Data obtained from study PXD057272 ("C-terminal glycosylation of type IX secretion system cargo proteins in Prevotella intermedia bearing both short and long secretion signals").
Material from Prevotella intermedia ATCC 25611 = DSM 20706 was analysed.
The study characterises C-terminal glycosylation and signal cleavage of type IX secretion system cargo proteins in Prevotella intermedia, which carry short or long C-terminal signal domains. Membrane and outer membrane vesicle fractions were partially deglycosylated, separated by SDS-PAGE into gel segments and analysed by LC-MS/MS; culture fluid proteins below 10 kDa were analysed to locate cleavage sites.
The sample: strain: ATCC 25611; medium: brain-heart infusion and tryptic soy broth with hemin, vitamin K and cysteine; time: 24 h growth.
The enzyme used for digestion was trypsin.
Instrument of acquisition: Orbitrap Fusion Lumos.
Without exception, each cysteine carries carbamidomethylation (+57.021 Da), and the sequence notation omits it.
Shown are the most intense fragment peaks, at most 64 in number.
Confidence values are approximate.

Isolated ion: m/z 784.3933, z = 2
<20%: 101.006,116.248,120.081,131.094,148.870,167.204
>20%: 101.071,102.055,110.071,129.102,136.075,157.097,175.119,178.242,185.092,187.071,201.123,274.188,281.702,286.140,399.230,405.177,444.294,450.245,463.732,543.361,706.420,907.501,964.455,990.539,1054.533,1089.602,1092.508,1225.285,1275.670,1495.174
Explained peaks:
990.539,y9-CH4SO+
907.501,y8+
1089.602,y10-CH4SO+
175.119,y1+
444.294,y4+
1054.533,y9+
201.123,a2+
543.361,y5+
136.075,Imm-Y
286.140,b3+
1275.670,y12-CH4SO+
706.420,y6+
274.188,y2+
102.055,a1+
Likeliest peptide: EVGEVM[+15.9949]SNYVGIVR
ID confidence: 0.99
Monoisotopic mass: 1566.7712 Da; Mass error: +0.5 ppm; Share of listed intensity explained: 50%; Bond coverage: 8 of 13; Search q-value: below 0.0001; Measured neutral mass: 1566.772 Da